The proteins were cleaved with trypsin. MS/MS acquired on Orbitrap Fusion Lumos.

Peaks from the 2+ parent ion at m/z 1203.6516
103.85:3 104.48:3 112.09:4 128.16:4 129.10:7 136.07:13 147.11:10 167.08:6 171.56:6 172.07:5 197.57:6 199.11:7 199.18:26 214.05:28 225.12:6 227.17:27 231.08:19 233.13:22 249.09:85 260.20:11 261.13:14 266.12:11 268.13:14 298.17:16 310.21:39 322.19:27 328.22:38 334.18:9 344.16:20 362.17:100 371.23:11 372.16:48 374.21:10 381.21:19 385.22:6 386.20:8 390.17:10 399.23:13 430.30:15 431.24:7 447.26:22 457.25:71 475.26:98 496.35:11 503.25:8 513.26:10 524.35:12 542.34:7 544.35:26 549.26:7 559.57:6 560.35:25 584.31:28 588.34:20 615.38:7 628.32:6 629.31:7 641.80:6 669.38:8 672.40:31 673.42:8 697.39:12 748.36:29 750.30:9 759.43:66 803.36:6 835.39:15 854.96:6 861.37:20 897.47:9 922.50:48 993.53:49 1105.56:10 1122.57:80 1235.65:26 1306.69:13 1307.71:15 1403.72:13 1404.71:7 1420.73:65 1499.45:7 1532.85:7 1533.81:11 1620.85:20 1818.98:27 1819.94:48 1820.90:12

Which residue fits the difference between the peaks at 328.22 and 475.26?
The gap amounts to 147.04; the matching residue is methionine (M) with oxidation at residue mass 147.04.

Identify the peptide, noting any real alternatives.
IITM[Oxidation]LPTSINAIEAYSGANGILK (99%)

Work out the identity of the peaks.
147.11 y1 | 260.20 y2 | 430.30 y4 | 544.35 y5 | 615.38 y6 | 672.40 y7 | 759.43 y8 | 922.50 y9 | 993.53 y10 | 1122.57 y11 | 1235.65 y12 | 1306.69 y13 | 1420.73 y14 | 1533.81 y15 | 1620.85 y16 | 1818.98 y18 | 227.17 b2 | 328.22 b3 | 475.26 b4 | 588.34 b5 | 129.10 y1-18 | 1105.56 y11-17 | 1403.72 y14-17 | 310.21 b3-18 | 457.25 b4-18 | 524.35 b5-64 | 199.18 a2 | 447.26 a4 | 560.35 a5 | 172.07 int NG | 199.11 int PT | 231.08 int TM[Oxidation]-18 | 233.13 int M[Oxidation]L-28 | 249.09 int TM[Oxidation] | 261.13 int M[Oxidation]L | 344.16 int ITM[Oxidation]-18 | 362.17 int ITM[Oxidation] | 386.20 int SINA | 513.26 int PTSIN | 584.31 int PTSINA | 136.07 imm Y

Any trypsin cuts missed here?
There are none.

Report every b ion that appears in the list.
b2, b3, b4 and b5.

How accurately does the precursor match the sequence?
Theoretical m/z = 1203.6511, thus error = +0.4 ppm.

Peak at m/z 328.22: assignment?
m/z 328.22 is assigned as b3, that is, the first 3 residues (IIT), charge 1+.